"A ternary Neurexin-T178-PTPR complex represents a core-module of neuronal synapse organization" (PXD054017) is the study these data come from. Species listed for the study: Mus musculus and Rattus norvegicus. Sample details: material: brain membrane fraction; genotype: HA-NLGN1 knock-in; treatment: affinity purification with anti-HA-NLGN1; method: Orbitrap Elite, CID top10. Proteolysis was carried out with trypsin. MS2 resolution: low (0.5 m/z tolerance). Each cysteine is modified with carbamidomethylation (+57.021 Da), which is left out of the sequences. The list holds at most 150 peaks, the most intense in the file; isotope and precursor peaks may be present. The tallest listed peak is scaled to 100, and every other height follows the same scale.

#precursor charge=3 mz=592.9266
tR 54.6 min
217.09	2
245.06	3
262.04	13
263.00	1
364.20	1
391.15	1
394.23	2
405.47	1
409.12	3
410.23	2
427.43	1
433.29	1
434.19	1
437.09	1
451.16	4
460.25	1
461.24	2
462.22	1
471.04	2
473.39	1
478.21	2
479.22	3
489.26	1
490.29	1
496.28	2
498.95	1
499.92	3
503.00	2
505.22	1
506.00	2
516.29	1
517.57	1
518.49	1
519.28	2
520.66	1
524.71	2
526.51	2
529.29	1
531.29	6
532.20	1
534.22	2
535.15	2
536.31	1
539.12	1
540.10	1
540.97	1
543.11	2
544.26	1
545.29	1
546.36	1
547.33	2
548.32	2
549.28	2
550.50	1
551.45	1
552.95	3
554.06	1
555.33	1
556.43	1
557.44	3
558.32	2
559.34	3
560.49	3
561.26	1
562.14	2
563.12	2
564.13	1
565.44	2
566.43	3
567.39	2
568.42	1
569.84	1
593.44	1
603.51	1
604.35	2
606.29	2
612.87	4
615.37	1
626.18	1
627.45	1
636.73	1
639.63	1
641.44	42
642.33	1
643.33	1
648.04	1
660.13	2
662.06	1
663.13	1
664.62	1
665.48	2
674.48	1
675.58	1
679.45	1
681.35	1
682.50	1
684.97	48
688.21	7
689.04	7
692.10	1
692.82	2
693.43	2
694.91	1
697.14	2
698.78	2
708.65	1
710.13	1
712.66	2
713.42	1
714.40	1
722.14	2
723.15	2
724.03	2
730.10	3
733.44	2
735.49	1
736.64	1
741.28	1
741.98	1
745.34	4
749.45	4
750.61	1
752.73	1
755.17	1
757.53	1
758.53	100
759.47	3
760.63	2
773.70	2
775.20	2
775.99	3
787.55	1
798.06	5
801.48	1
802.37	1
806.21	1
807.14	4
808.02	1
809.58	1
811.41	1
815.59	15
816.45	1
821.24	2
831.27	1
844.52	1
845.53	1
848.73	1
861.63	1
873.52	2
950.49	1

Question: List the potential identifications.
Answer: FNFSGYGMGHCLQMK (99%)

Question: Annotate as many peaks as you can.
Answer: b2-NH3 (245.06); b2 (262.04); b3 (409.12); b4-H2O (478.21); b4-NH3 (479.22); y4 (519.28); y9(2+) (531.29); y10(2+) (612.87); y11(2+) (641.44); y12(2+) (684.97); y13(2+) (758.53); y14(2+) or b14(2+) (815.59)